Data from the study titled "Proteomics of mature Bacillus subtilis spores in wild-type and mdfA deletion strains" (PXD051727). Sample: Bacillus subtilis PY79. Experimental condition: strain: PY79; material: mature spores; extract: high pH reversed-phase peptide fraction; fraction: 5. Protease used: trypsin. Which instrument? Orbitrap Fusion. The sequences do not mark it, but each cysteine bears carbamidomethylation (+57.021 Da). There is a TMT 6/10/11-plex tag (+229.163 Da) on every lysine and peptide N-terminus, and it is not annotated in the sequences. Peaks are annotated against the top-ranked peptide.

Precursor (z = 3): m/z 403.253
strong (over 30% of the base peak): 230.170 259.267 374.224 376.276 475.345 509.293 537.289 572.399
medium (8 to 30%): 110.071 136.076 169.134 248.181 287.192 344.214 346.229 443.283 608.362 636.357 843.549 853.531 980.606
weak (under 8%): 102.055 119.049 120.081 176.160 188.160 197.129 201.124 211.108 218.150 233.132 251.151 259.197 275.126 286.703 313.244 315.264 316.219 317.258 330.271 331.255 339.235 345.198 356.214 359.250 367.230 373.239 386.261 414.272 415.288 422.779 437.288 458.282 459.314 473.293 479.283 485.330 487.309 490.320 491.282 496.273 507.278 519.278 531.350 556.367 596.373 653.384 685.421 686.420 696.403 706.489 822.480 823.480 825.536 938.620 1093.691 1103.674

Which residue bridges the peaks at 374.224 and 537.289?
The residue matching the gap of 163.065 is tyrosine (Y), residue mass 163.063.

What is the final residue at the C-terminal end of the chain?
Lysine, symbol K.

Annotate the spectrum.
y1 = 376.276, y2 = 475.345, y3 = 572.399, y3^2+ = 286.703, b1 = 287.192, b2 = 374.224, b3 = 537.289, b4 = 636.357, y1-NH3 = 359.250, b2-H2O = 356.214, b3-H2O = 519.278, a1 = 259.197, a2 = 346.229, a3 = 509.293, a4 = 608.362, internal-VP-CO = 169.134, internal-VP = 197.129, immonium Y = 136.076, tag ion = 230.170

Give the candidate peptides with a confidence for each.
* GSYVPVK - almost certain

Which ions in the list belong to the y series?
y1, y2 and y3.

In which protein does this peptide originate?
ATP synthase subunit beta (atpD, P37809), residues 425 to 431.

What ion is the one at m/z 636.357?
The ion b4 gives the peak at m/z 636.357; it corresponds to the first 4 residues (GSYV), charge 1+.